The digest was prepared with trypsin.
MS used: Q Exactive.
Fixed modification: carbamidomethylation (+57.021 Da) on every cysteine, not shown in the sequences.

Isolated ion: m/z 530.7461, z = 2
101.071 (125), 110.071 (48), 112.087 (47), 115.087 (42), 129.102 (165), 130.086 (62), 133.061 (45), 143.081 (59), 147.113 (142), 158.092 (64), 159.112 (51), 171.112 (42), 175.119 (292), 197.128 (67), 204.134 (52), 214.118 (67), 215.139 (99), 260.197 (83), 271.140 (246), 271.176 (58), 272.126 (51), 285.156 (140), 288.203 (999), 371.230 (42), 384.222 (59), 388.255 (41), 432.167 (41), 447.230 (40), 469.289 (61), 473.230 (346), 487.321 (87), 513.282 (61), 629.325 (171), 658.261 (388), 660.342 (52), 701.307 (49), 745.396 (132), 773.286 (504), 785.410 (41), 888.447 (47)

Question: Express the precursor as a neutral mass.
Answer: A neutral mass of 1059.478 Da follows from (m/z − 1.00728) × 2.

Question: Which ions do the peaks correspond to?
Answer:
112.09 Imm-R-NH3
158.09 y1-NH3
175.12 y1
271.18 y2-NH3
288.20 y2
432.17 b3
473.23 y7++
629.33 y5
658.26 b5
773.29 b6

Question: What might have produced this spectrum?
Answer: DCRPEDLR (98%)

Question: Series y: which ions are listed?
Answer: y1, y2, y5 and y7.

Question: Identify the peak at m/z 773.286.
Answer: m/z: 773.286 | Ion: b6 | Description: the first 6 residues (DCRPED), charge 1+